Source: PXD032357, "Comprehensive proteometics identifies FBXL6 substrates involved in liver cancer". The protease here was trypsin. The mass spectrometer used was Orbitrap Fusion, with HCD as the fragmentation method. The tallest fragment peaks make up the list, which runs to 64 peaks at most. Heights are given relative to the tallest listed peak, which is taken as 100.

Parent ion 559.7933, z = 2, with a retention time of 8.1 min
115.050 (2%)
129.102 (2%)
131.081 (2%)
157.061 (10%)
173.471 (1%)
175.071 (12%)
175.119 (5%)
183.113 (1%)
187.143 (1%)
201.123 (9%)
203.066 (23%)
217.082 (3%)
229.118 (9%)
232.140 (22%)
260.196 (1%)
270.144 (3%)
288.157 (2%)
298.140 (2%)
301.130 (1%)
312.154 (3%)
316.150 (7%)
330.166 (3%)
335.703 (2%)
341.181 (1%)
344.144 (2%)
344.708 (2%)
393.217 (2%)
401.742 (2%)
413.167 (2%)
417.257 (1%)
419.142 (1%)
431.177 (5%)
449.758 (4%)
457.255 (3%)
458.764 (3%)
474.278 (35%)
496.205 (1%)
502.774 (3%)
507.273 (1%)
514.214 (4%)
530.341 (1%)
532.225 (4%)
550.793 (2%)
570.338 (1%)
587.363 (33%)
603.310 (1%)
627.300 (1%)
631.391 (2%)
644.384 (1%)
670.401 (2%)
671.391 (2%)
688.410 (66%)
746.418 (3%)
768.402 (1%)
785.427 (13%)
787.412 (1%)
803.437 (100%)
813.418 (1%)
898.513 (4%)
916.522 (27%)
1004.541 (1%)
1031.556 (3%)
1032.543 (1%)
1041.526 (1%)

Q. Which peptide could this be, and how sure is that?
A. SDLDTLK[GG]GR
Match confidence: 99%

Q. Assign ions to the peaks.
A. [(175.119, "y1"), (232.140, "y2"), (474.278, "y3"), (587.363, "y4"), (688.410, "y5"), (344.708, "y5(2+)"), (803.437, "y6"), (916.522, "y7"), (458.764, "y7(2+)"), (1031.556, "y8"), (203.066, "b2"), (316.150, "b3"), (431.177, "b4"), (532.225, "b5"), (457.255, "y3-17"), (570.338, "y4-17"), (670.401, "y5-18"), (335.703, "y5-18(2+)"), (785.427, "y6-18"), (393.217, "y6-18(2+)"), (898.513, "y7-18"), (449.758, "y7-18(2+)"), (507.273, "y8-18(2+)"), (298.140, "b3-18"), (413.167, "b4-18"), (514.214, "b5-18"), (627.300, "b6-18"), (175.071, "a2"), (288.157, "a3"), (550.793, "precursor-18(2+)"), (201.123, "internal DL-28"), (217.082, "internal DT"), (229.118, "internal DL"), (312.154, "internal LDT-18"), (330.166, "internal LDT"), (344.144, "internal DLD")]

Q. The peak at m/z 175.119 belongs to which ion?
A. The annotation at m/z 175.119 is y1, which stands for the last residue (R), charge 1+.

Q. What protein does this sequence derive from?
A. Triokinase/FMN cyclase (Tkfc, Q8VC30), residues 40 to 48.

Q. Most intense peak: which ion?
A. m/z 803.437, ion y6, the last 6 residues (DTLKGR), charge 1+.

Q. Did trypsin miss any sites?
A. Missed sites: 0.